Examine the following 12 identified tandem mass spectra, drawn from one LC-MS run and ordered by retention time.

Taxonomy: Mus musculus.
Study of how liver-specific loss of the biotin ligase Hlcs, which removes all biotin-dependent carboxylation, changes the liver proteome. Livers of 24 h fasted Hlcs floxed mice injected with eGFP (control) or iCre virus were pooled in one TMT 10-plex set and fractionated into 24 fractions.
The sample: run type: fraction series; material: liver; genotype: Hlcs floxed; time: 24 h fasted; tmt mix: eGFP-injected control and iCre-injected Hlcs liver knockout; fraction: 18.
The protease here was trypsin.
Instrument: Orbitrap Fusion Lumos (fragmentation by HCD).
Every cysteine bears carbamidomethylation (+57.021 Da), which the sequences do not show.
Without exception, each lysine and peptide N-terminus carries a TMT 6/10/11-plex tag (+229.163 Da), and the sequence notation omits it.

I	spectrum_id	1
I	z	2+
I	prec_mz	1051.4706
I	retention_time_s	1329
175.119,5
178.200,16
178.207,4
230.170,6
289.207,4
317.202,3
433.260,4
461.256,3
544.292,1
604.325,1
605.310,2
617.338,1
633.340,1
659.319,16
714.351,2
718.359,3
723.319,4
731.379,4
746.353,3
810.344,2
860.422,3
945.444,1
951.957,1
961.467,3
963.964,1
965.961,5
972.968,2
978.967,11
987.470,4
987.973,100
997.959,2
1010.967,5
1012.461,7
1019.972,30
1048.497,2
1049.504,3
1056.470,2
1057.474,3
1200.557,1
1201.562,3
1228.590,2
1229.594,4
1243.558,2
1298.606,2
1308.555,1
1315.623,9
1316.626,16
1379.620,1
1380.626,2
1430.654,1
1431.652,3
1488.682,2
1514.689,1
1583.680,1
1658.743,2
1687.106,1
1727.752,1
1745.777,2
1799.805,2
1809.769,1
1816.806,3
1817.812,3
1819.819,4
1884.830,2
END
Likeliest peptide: SGSM(ox)DSPM(ox)STENNSQLR
Match confidence: fairly high
Could also be: -
Matched intensity: 24% | Organism: Mus musculus | Precursor neutral mass: 2100.927 Da | Order not shown by the fragments: G2-S3, M4-D5, P7-M8, N13-L16
Ions assigned:
m/z 659.319: b5-CH4SO
m/z 1315.623: y12-CH4SO
m/z 230.170: tag ion
m/z 175.119: y1
m/z 289.207: a1
m/z 433.260: a3
m/z 723.319: b5
m/z 731.379: y6
m/z 746.353: b6-CH4SO
m/z 961.467: y8
m/z 860.422: y7
m/z 1049.504: y9 iso1
m/z 317.202: b1
m/z 461.256: b3
m/z 1048.497: y9
m/z 1380.626: y12 iso1
m/z 1228.590: y11-CH4SO
m/z 714.351: y6-NH3
m/z 810.344: b6
m/z 1430.654: y13-CH4SO
m/z 1379.620: y12
m/z 544.292: b4-CH4SO
m/z 617.338: y5

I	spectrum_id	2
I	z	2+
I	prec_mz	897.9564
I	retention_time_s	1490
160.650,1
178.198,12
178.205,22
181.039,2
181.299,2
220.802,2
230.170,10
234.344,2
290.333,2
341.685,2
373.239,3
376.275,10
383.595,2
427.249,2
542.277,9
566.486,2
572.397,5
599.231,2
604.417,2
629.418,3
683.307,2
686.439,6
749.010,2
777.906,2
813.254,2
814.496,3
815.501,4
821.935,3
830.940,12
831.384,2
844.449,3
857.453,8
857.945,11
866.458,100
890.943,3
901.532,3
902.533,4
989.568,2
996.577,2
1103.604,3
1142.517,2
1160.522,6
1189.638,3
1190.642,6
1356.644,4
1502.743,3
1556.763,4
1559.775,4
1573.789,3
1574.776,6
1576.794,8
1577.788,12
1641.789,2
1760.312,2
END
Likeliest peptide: M(ox)NDSNSSGAGGPVK
Match confidence: fairly high
Could also be: -
Matched intensity: 16% | Organism: Mus musculus | Precursor neutral mass: 1793.898 Da | Order not shown by the fragments: M1-D3, S4-S6, G8-A9, P12-V13
Ions assigned:
m/z 376.275: y1
m/z 230.170: tag ion
m/z 542.277: b3-CH4SO
m/z 686.439: y5
m/z 572.397: y3
m/z 901.532: y8
m/z 629.418: y4
m/z 1189.638: y11
m/z 814.496: y7
m/z 427.249: b2-CH4SO

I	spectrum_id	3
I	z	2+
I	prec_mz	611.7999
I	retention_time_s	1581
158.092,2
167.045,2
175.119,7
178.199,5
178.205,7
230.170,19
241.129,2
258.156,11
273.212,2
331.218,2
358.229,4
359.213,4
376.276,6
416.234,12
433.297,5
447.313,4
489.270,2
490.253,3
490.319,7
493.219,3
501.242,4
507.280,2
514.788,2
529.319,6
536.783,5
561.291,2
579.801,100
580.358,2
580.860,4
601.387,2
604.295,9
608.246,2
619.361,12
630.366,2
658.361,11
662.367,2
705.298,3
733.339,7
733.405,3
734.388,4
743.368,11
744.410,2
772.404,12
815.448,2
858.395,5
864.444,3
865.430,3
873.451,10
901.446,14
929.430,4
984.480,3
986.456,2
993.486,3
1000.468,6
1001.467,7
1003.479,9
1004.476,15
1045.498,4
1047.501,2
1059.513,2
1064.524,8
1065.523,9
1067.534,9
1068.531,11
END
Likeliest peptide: ADLENEM(ox)R
Match confidence: fairly high
Could also be: -
Matched intensity: 52% | Organism: Mus musculus | Precursor neutral mass: 1221.585 Da | Order not shown by the fragments: A1-D2
Ions assigned:
m/z 579.801: precursor-CH4SO^2+
m/z 230.170: tag ion
m/z 901.446: b6
m/z 416.234: b2
m/z 772.404: b5
m/z 258.156: y2-CH4SO
m/z 743.368: y6-CH4SO
m/z 658.361: b4
m/z 873.451: a6
m/z 175.119: y1
m/z 529.319: b3
m/z 858.395: y7-CH4SO
m/z 501.242: y4-CH4SO
m/z 984.480: b7-CH4SO
m/z 744.410: a5
m/z 158.092: y1-NH3
m/z 630.366: a4
m/z 273.212: a1
Likely also present: EMAGDNK, 2+, precursor 611.83. Ions: y1 376.276, b2 490.253, y2 490.319, b3 561.291, y4 662.367, b5 733.339, y5 733.405, y6 864.444

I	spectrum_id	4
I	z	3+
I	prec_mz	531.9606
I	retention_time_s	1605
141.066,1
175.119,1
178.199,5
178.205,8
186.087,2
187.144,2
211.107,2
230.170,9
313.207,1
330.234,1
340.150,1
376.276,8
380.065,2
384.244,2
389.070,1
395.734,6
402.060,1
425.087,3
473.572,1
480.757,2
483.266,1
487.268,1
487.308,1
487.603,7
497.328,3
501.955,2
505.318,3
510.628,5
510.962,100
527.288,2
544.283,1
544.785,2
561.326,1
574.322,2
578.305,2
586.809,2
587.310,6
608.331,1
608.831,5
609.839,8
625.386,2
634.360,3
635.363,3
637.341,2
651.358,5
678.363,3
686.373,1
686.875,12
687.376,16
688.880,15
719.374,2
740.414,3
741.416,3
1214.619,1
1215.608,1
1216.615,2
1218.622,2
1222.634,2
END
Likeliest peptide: M(ox)ALQDREEK
Match confidence: fairly high
Could also be: -
Matched intensity: 17% | Organism: Mus musculus | Precursor neutral mass: 1592.860 Da | Order not shown by the fragments: M1-L3, Q4-D5
Ions assigned:
m/z 230.170: tag ion
m/z 376.276: y1
m/z 395.734: y4^2+
m/z 510.628: precursor-CH4SO^3+
m/z 505.318: y2
m/z 497.328: b3-CH4SO
m/z 740.414: b5-CH4SO
m/z 634.360: y3
m/z 384.244: b2-CH4SO
m/z 625.386: b4-CH4SO
m/z 480.757: b6^2+
m/z 487.308: y2-H2O
m/z 561.326: b3

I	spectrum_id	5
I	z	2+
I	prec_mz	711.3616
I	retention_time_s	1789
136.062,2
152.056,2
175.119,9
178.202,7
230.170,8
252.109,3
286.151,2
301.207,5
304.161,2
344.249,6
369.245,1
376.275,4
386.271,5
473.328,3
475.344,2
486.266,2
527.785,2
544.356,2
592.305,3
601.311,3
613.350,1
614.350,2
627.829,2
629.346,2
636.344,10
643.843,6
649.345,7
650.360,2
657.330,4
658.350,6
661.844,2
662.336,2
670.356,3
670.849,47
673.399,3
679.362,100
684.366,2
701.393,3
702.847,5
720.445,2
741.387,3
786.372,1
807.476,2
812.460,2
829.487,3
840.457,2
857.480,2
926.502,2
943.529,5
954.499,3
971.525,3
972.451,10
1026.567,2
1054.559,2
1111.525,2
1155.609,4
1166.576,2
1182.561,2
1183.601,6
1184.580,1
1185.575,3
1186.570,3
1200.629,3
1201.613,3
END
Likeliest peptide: RWEGVNM(ox)ER
Match confidence: fairly high
Could also be: -
Matched intensity: 53% | Organism: Mus musculus | Precursor neutral mass: 1420.709 Da | Order not shown by the fragments: W2-E3, G4-V5
Ions assigned:
m/z 679.362: precursor-CH4SO^2+
m/z 972.451: y8-CH4SO
m/z 175.119: y1
m/z 230.170: tag ion
m/z 1183.601: b8-CH4SO
m/z 386.271: b1
m/z 943.529: a6
m/z 702.847: precursor-NH3^2+
m/z 657.330: y6-CH4SO
m/z 971.525: b6
m/z 829.487: a5
m/z 701.393: b3
m/z 954.499: b6-NH3
m/z 673.399: a3
m/z 741.387: b4-NH3
m/z 840.457: b5-NH3
m/z 544.356: a2
m/z 857.480: b5
m/z 1054.559: b7-CH4SO
m/z 286.151: y2-H2O
m/z 486.266: b6^2+
m/z 684.366: b3-NH3
m/z 304.161: y2
m/z 786.372: y7-CH4SO

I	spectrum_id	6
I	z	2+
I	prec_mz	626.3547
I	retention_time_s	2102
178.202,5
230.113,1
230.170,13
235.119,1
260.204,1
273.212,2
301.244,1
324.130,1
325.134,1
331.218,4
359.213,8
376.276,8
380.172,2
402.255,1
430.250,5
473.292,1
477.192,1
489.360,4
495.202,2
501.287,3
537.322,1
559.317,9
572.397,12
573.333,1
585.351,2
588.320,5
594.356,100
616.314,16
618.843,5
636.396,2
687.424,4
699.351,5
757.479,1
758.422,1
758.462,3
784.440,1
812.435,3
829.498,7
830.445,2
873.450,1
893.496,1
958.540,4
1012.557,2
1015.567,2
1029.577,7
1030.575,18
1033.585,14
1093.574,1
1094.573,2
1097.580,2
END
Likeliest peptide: EAADM(ox)LK
Match confidence: high
Could also be: -
Matched intensity: 68% | Organism: Mus musculus | Precursor neutral mass: 1250.695 Da | Order not shown by the fragments: none
Ions assigned:
m/z 594.356: precursor-CH4SO^2+
m/z 616.314: b4
m/z 230.170: tag ion
m/z 572.397: y3-CH4SO
m/z 376.276: y1
m/z 359.213: b1
m/z 829.498: y6-CH4SO
m/z 588.320: a4
m/z 699.351: b5-CH4SO
m/z 430.250: b2
m/z 489.360: y2
m/z 331.218: a1
m/z 687.424: y4-CH4SO
m/z 758.462: y5-CH4SO
m/z 501.287: b3
m/z 812.435: b6-CH4SO
m/z 636.396: y3
m/z 402.255: a2
m/z 473.292: a3
m/z 893.496: y6

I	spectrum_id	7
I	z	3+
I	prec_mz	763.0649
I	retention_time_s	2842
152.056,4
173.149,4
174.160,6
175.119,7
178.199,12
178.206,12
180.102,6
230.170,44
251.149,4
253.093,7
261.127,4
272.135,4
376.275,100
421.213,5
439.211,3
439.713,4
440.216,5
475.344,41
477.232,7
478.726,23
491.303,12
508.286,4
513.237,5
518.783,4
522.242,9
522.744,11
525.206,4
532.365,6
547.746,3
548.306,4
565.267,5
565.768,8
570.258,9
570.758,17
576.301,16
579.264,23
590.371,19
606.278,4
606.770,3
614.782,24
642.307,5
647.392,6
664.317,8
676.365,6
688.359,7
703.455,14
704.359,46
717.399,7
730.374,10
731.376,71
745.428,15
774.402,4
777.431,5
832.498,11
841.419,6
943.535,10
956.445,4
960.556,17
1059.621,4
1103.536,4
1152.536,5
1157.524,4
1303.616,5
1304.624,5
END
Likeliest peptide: CSVQHDSNAVQELDVK
Match confidence: high
Could also be: -
Matched intensity: 62% | Precursor neutral mass: 2286.173 Da | Order not shown by the fragments: C1-S2
Ions assigned:
m/z 376.275: y1
m/z 704.359: b4
m/z 230.170: tag ion
m/z 475.344: y2
m/z 614.782: b9^2+
m/z 478.726: b6^2+
m/z 579.264: b8^2+
m/z 590.371: y3
m/z 960.556: y6
m/z 576.301: b3
m/z 703.455: y4
m/z 832.498: y5
m/z 522.744: b7^2+ iso1
m/z 943.535: y6-NH3
m/z 570.258: b8-H2O^2+
m/z 522.242: b7^2+
m/z 664.317: b10^2+
m/z 477.232: b2
m/z 253.093: HD internal
m/z 841.419: b5
m/z 676.365: a4
m/z 421.213: b5^2+
m/z 513.237: b7-H2O^2+
m/z 956.445: b6
m/z 1059.621: y7
m/z 1157.524: b8
m/z 548.306: a3

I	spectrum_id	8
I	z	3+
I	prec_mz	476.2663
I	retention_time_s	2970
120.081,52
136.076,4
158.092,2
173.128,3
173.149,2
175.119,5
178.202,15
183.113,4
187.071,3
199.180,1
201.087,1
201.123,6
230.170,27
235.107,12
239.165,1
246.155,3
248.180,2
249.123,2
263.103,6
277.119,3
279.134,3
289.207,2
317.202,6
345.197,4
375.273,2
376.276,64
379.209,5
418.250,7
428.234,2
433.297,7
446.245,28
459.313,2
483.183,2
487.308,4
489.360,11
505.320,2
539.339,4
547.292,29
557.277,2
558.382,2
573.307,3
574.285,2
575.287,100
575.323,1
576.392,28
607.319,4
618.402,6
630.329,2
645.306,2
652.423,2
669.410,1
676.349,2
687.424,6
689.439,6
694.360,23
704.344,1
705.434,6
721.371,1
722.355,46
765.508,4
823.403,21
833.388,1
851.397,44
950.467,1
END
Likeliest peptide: SEEFEVTK
Match confidence: high
Could also be: -
Matched intensity: 79% | Organism: Mus musculus | Precursor neutral mass: 1425.777 Da | Order not shown by the fragments: none
Ions assigned:
m/z 575.287: b3
m/z 376.276: y1
m/z 120.081: imm(F)
m/z 722.355: b4
m/z 851.397: b5
m/z 547.292: a3
m/z 576.392: y3
m/z 446.245: b2
m/z 230.170: tag ion
m/z 694.360: a4
m/z 823.403: a5
m/z 418.250: a2
m/z 687.424: y4-H2O
m/z 317.202: b1
m/z 705.434: y4
m/z 201.123: VT internal
m/z 183.113: VT-H2O internal
m/z 277.119: EF internal
m/z 173.128: VT-CO internal
m/z 459.313: y2-H2O
m/z 249.123: EF-CO internal
m/z 428.234: b2-H2O
m/z 289.207: a1
m/z 557.277: b3-H2O
m/z 558.382: y3-H2O
m/z 704.344: b4-H2O
m/z 239.165: y2^2+
m/z 833.388: b5-H2O
m/z 950.467: b6

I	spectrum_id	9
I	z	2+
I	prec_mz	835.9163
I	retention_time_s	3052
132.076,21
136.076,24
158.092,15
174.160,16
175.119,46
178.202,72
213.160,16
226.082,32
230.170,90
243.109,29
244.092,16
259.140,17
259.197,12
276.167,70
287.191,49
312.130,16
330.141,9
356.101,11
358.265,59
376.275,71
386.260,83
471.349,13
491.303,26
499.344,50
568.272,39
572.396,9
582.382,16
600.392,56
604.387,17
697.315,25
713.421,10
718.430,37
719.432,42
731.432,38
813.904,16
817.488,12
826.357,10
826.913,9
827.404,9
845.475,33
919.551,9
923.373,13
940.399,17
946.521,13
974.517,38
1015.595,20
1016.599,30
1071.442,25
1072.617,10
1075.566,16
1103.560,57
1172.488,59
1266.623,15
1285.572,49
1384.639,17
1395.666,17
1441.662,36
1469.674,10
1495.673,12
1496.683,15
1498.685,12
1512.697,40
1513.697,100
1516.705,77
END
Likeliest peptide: GVITMNEEYETR
Match confidence: high
Could also be: -
Matched intensity: 61% | Organism: Mus musculus | Precursor neutral mass: 1669.818 Da | Order not shown by the fragments: none
Ions assigned:
m/z 230.170: tag ion
m/z 386.260: b2
m/z 276.167: y2
m/z 1172.488: y9
m/z 358.265: a2
m/z 1103.560: b8
m/z 600.392: b4
m/z 499.344: b3
m/z 287.191: b1
m/z 1285.572: y10
m/z 175.119: y1
m/z 568.272: y4
m/z 974.517: b7
m/z 731.432: b5
m/z 845.475: b6
m/z 226.082: NE-H2O internal
m/z 1071.442: y8
m/z 697.315: y5
m/z 136.076: imm(Y)
m/z 940.399: y7
m/z 259.140: y2-NH3
m/z 1395.666: b10
m/z 1384.639: y11
m/z 244.092: NE internal
m/z 1075.566: a8
m/z 213.160: VI internal
m/z 582.382: b4-H2O
m/z 1266.623: b9
m/z 158.092: y1-NH3
m/z 923.373: y7-NH3
m/z 471.349: a3
m/z 946.521: a7
m/z 259.197: a1
m/z 713.421: b5-H2O
m/z 826.357: y6
m/z 826.913: precursor-H2O^2+
m/z 827.404: precursor-NH3^2+
m/z 572.396: a4

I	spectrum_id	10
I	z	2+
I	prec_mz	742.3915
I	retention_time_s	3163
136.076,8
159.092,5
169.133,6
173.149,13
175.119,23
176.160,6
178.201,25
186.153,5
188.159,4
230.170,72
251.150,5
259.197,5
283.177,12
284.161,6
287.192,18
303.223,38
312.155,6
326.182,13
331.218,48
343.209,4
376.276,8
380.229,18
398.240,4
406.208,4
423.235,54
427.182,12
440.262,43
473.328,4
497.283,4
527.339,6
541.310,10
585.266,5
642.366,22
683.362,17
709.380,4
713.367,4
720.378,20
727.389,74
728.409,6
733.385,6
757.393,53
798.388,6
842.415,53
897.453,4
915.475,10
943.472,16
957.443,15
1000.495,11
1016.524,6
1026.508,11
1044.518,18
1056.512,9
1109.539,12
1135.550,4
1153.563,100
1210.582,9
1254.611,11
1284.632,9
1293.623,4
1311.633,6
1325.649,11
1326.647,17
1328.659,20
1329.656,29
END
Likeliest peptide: TPVDDWTPPAR
Match confidence: high
Could also be: -
Matched intensity: 68% | Organism: Mus musculus | Precursor neutral mass: 1482.768 Da | Order not shown by the fragments: P9-A10
Ions assigned:
m/z 1153.563: y10
m/z 727.389: y6
m/z 230.170: tag ion
m/z 423.235: y4-NH3
m/z 842.415: y7
m/z 757.393: b5
m/z 331.218: b1
m/z 440.262: y4
m/z 303.223: a1
m/z 175.119: y1
m/z 642.366: b4
m/z 1044.518: b7
m/z 943.472: b6
m/z 957.443: y8
m/z 326.182: y3-NH3
m/z 427.182: PVDD internal
m/z 1026.508: b7-H2O
m/z 541.310: y5
m/z 915.475: a6
m/z 1056.512: y9
m/z 312.155: PVD internal
m/z 1016.524: a7
m/z 733.385: precursor-H2O^2+
m/z 527.339: b3
m/z 159.092: imm(W)
m/z 709.380: y6-H2O
m/z 343.209: y3
m/z 1135.550: y10-H2O

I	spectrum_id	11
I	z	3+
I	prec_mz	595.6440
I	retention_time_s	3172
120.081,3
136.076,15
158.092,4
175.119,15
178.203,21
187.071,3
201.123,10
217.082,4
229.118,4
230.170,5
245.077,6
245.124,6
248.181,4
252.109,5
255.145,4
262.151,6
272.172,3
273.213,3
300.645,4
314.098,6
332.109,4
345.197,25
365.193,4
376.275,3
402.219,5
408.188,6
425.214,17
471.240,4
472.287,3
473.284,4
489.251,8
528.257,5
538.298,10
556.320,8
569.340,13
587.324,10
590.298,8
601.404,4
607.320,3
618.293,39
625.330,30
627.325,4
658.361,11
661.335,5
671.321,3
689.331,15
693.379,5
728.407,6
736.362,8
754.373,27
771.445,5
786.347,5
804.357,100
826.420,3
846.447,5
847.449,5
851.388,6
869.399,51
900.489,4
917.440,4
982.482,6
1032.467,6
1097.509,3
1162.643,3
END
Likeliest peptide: DLEALEQHM(ox)NALR
Match confidence: fairly high
Could also be: -
Matched intensity: 15% | Precursor neutral mass: 1783.910 Da | Order not shown by the fragments: L2-E3, Q7-M9, N10-L12
Ions assigned:
m/z 345.197: b1
m/z 175.119: y1
m/z 658.361: b4
m/z 587.324: b3
m/z 556.320: y5-CH4SO
m/z 230.170: tag ion
m/z 693.379: y6-CH4SO
m/z 771.445: b5
m/z 900.489: b6
m/z 473.284: y4
m/z 158.092: y1-NH3

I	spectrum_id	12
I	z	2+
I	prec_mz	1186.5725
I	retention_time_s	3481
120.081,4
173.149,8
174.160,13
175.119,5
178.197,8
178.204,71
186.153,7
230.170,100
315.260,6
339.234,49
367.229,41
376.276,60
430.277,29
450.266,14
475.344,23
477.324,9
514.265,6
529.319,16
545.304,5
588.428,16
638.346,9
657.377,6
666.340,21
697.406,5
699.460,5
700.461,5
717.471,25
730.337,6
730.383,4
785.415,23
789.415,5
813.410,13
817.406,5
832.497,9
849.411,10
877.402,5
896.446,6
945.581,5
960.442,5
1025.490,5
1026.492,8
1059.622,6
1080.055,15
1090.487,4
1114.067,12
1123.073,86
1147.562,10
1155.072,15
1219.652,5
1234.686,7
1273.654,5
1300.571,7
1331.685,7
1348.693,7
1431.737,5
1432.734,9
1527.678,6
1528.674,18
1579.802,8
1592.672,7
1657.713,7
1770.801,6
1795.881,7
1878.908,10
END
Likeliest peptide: HM(ox)SEFM(ox)ECNLDELVK
Match confidence: high
Could also be: -
Matched intensity: 47% | Organism: Mus musculus | Precursor neutral mass: 2371.130 Da | Order not shown by the fragments: S3-E4
Ions assigned:
m/z 230.170: tag ion
m/z 376.276: y1
m/z 339.234: a1
m/z 367.229: b1
m/z 717.471: y4
m/z 475.344: y2
m/z 666.340: y9-NH3^2+
m/z 588.428: y3
m/z 450.266: b2-CH4SO
m/z 813.410: b5-CH4SO
m/z 849.411: a5
m/z 832.497: y5
m/z 1432.734: y10-CH4SO iso1
m/z 1348.693: y9
m/z 1059.622: y7
m/z 730.337: b4
m/z 514.265: b2
m/z 1219.652: y8
m/z 1431.737: y10-CH4SO
m/z 699.460: y4-H2O
m/z 960.442: b6-CH4SO
m/z 945.581: y6
m/z 877.402: b5
m/z 120.081: imm(F)